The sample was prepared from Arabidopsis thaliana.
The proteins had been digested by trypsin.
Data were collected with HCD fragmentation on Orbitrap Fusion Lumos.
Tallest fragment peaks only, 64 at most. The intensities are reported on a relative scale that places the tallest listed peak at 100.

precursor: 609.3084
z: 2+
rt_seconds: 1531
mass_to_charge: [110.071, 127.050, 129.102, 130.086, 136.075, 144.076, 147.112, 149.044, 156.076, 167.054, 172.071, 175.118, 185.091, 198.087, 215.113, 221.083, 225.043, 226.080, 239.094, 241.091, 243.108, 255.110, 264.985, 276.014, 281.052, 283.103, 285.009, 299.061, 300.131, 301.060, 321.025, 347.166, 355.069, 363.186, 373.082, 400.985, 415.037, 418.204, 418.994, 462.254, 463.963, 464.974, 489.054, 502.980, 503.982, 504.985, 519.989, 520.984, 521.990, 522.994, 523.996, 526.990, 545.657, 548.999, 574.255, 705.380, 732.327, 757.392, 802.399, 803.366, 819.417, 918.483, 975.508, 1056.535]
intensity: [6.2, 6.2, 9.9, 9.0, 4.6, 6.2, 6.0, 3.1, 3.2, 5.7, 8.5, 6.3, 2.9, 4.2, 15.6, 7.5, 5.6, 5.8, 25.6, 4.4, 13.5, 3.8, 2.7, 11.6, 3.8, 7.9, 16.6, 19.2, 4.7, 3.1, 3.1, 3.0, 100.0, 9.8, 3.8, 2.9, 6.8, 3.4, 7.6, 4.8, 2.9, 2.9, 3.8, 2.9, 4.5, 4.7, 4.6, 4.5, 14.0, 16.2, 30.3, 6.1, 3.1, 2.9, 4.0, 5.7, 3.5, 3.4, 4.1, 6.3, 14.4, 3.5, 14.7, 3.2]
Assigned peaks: y1 at 147.11, y3 at 363.19, y4 at 462.25, y7 at 705.38, y8 at 819.42, y9 at 918.48, y10 at 975.51, b1 at 172.07, b2 at 243.11, b3 at 300.13, y1-H2O at 129.10, y1-NH3 at 130.09, y8-NH3 at 802.40, b2-NH3 at 226.08, b3-NH3 at 283.10, a1 at 144.08, a2 at 215.11
Peptide candidates: {"[Carbamidomethyl]-NAGVNGSVVSEK": 0.85, "something else": 0.15}
PTMs: carbamidomethylation on the N-terminus; Theoretical neutral mass: 1216.6048 Da; Share of listed intensity explained: 26%; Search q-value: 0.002; Measured neutral mass: 1216.602 Da